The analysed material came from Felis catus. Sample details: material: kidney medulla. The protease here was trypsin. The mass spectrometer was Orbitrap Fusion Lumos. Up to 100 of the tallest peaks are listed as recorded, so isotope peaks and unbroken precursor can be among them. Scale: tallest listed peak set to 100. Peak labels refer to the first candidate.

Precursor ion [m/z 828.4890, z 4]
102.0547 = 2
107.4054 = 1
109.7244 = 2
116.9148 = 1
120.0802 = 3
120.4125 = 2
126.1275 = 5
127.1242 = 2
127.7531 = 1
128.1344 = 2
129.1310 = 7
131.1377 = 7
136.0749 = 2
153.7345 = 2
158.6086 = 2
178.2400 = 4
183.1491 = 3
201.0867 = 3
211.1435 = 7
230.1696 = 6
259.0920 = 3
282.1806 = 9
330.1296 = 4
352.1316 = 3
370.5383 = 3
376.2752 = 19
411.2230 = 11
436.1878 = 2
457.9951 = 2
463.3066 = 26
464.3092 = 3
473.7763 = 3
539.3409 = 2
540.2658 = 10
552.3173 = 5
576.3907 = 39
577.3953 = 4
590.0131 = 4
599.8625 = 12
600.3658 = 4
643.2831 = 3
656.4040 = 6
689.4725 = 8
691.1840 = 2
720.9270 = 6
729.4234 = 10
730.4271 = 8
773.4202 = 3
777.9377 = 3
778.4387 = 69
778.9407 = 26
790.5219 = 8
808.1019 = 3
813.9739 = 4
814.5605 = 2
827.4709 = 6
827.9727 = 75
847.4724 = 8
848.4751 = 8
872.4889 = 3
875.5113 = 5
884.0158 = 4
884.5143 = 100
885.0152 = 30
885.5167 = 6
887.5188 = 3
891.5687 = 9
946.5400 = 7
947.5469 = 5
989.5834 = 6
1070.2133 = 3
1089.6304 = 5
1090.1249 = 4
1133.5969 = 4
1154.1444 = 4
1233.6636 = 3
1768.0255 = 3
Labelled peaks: 376.2752: y(1) +K[TMT6plex] | 463.3066: y(2) +S | 576.3907: y(3) +L | 689.4725: y(4) +I | 790.5219: y(5) +T | 891.5687: y(6) +T | 814.5605: b(3) +[TMT6plex]-QK[TMT6plex]V | 599.8625: b(7)^2 | 656.4040: b(8)^2 +L | 720.9270: b(9)^2 +E | 778.4387: b(10)^2 +D | 1768.0255: b(12) +VL | 884.5143: b(12)^2 | 989.5834: b(14)^2 +PL | 1089.6304: b(16)^2 +AE | 1154.1444: b(17)^2 +E | 875.5113: b(12)-H2O^2 | 183.1491: int(LP-CO) | 201.0867: int(AE) | 211.1435: int(LP) | 259.0920: int(EE) | 282.1806: int(PLA) | 330.1296: int(AEE) | 411.2230: int(PLAE) | 540.2658: int(PLAEE) | 102.0547: imm. E | 230.1696: intact tag | 126.1275: reporter | 127.1242: reporter | 128.1344: reporter | 129.1310: reporter | 131.1377: reporter | 464.3092: y(2) 13C | 577.3953: y(3) 13C | 600.3658: b(7)^2 13C | 778.9407: b(10)^2 13C | 885.0152: b(12)^2 13C | 885.5167: b(12)^2 13C2 | 1090.1249: b(16)^2 13C
Interpretation: [TMT6plex]-QK[TMT6plex]VPTADLEDVLPLAEEITTILSK[TMT6plex], 99%
Modifications: a TMT 6/10/11-plex tag on the N-terminus, a TMT 6/10/11-plex tag on K2 and a TMT 6/10/11-plex tag on K24 | Molecular formula: C141[13C]12H259N30[15N]3O46 | Calculated monoisotopic mass: 3309.9256 Da | Matched intensity: 70% | Backbone bonds with an ion: 15 of 23 | Protein match: Vitamin D-binding protein (GC, A0ABI7XRM3) | Residues: 241-264 | Taxon: Felis catus